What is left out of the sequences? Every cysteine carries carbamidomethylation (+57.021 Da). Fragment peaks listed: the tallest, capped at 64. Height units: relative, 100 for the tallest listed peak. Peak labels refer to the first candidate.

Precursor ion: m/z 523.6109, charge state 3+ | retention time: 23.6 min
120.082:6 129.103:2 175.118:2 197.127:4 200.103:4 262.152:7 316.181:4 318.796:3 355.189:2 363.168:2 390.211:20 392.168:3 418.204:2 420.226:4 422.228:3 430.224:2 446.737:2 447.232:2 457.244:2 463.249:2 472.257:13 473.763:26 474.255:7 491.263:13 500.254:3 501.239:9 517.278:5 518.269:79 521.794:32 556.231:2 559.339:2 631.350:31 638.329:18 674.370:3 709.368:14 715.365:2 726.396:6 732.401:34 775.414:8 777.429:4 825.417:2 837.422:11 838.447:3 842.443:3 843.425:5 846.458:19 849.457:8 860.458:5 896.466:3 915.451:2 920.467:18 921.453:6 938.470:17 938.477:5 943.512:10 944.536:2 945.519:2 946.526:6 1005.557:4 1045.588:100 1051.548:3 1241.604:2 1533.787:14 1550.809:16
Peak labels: 120.08 F immonium, 175.12 y1, 200.10 internal QA, 262.15 y2, 316.18 y5^2+, 355.19 b6^2+, 363.17 internal YQA, 390.21 y3, 420.23 b3, 457.24 y8-18^2+, 491.26 b4, 500.25 y4-18, 501.24 y4-17, 517.28 b9-18^2+, 518.27 y4, 631.35 y5, 638.33 b5, 709.37 b6, 715.37 y6-17, 732.40 y6, 837.42 b7, 842.44 y7-18, 843.43 y7-17, 860.46 y7, 920.47 b8-18, 921.45 b8-17, 938.47 b8, 1051.55 b9
Likeliest peptide: KYQAFAQTLQQSR, probability 0.99
Chemical formula: C69H109N21O21 | Bond coverage: 10 of 12 | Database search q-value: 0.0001 | Neutral mass: 1567.811 Da

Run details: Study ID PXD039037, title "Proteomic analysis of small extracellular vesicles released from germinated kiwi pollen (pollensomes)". Sample species: Actinidia chinensis. The sample: material: extracellular vesicles from pollen; treatment: germinated pollen; medium: germination medium (10% sucrose, boric acid, calcium nitrate). Protease used: trypsin. These spectra were measured on TripleTOF 6600.